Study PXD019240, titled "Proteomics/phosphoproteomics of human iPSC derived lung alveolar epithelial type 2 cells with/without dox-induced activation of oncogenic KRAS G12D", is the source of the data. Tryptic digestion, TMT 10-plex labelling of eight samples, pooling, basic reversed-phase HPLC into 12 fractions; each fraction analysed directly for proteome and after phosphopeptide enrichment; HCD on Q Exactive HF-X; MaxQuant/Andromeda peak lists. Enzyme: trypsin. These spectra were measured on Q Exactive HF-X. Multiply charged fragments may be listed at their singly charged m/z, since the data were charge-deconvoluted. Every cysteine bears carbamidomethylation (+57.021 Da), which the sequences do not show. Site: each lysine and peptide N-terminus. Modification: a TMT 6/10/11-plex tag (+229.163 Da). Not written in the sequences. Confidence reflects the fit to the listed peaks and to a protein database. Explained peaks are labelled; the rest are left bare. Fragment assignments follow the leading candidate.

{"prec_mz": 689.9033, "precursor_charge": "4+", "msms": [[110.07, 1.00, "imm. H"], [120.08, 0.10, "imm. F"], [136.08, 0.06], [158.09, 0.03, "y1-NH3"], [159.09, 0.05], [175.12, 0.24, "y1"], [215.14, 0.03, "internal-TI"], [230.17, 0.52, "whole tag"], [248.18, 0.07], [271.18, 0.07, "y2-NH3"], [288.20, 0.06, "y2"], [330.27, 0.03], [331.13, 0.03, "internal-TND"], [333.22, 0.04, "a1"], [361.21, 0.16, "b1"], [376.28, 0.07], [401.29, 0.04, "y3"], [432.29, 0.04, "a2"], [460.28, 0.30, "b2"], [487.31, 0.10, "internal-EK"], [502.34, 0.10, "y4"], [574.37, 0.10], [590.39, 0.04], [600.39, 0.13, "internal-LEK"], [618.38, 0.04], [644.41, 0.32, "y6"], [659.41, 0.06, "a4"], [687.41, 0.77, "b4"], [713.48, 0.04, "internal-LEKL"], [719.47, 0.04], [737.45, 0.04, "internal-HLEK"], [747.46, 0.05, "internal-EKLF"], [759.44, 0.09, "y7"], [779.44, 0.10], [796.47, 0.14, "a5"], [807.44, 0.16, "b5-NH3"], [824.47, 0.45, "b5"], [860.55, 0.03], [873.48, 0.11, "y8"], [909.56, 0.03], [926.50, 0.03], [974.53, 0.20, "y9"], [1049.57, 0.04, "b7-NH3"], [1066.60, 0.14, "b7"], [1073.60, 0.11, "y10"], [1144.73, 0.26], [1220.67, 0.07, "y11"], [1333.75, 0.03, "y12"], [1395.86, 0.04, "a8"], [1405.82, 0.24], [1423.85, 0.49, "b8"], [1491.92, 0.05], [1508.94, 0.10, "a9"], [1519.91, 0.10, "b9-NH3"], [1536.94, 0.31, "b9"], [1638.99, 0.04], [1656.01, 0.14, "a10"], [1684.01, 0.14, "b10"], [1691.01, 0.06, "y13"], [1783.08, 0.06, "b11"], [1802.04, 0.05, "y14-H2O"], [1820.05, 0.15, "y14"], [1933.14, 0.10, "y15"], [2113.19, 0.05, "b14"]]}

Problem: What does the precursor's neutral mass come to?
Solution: Computed: 2755.584 Da. Method: (m/z − 1.00728) × 4.

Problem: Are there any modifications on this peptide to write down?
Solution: None to report.

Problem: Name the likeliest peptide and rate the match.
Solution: MVINHLEKLFVTNDAATILR (0.99)

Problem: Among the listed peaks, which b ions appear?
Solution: b1, b2, b4, b5, b7, b8, b9, b10, b11 and b14.